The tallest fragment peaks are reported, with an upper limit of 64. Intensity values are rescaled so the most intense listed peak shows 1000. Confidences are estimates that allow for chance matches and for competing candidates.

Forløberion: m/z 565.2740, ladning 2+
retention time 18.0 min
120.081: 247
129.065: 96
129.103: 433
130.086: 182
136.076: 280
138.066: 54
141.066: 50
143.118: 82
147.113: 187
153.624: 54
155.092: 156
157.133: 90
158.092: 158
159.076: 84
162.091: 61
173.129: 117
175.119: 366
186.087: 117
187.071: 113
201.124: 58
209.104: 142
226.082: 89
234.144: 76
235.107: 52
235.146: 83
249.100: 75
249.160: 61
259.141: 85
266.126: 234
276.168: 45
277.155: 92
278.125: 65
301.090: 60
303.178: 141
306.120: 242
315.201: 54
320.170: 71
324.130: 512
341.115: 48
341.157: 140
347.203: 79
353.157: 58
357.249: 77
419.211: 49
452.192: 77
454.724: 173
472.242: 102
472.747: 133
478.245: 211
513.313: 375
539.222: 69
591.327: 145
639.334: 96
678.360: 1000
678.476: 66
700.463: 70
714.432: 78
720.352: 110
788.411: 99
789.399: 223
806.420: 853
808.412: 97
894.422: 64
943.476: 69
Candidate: DAHQSLMATR, probability 99%
Mods: none
Formula: C45H76N16O16S
Monoisotopic mass: 1128.5346 Da
Precursor error: -1.0 ppm
Bonds covered: 8 of 9
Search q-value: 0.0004
Neutral mass: 1128.533 Da
Order not shown by the fragments: D1-A2
Annotation:
120.081: 247 <?>
129.065: 96 <?>
129.103: 433 <?>
130.086: 182 <?>
136.076: 280 <?>
138.066: 54 <?>
141.066: 50 <?>
143.118: 82 <?>
147.113: 187 <?>
153.624: 54 <?>
155.092: 156 <?>
157.133: 90 <?>
158.092: 158 <y(1)-NH3>
159.076: 84 <a(2)>
162.091: 61 <?>
173.129: 117 <int SL-CO>
175.119: 366 <y(1)>
186.087: 117 <?>
187.071: 113 <b(2)>
201.124: 58 <int SL>
209.104: 142 <int AH>
226.082: 89 <?>
234.144: 76 <?>
235.107: 52 <?>
235.146: 83 <?>
249.100: 75 <?>
249.160: 61 <?>
259.141: 85 <y(2)-NH3>
266.126: 234 <int HQ>
276.168: 45 <y(2)>
277.155: 92 <?>
278.125: 65 <?>
301.090: 60 <?>
303.178: 141 <?>
306.120: 242 <b(3)-H2O>
315.201: 54 <?>
320.170: 71 <?>
324.130: 512 <b(3)>
341.115: 48 <?>
341.157: 140 <?>
347.203: 79 <y(3)>
353.157: 58 <int HQS>
357.249: 77 <?>
419.211: 49 <?>
452.192: 77 <b(4)>
454.724: 173 <?>
472.242: 102 <y(8)^2+>
472.747: 133 <?>
478.245: 211 <y(4)>
513.313: 375 <?>
539.222: 69 <b(5)>
591.327: 145 <y(5)>
639.334: 96 <?>
678.360: 1000 <y(6)>
678.476: 66 <?>
700.463: 70 <?>
714.432: 78 <?>
720.352: 110 <?>
788.411: 99 <y(7)-H2O>
789.399: 223 <y(7)-NH3>
806.420: 853 <y(7)>
808.412: 97 <?>
894.422: 64 <?>
943.476: 69 <y(8)>

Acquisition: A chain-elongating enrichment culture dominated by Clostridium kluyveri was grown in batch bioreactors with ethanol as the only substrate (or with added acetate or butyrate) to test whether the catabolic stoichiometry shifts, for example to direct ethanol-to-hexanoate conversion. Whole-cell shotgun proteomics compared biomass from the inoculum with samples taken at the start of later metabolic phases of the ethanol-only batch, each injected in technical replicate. Experimental condition: organism: Clostridium kluyveri-dominated enrichment culture; material: cell pellet; medium: mineral medium. The peptides come from proteins digested with trypsin. Acquisition: HCD on Q Exactive.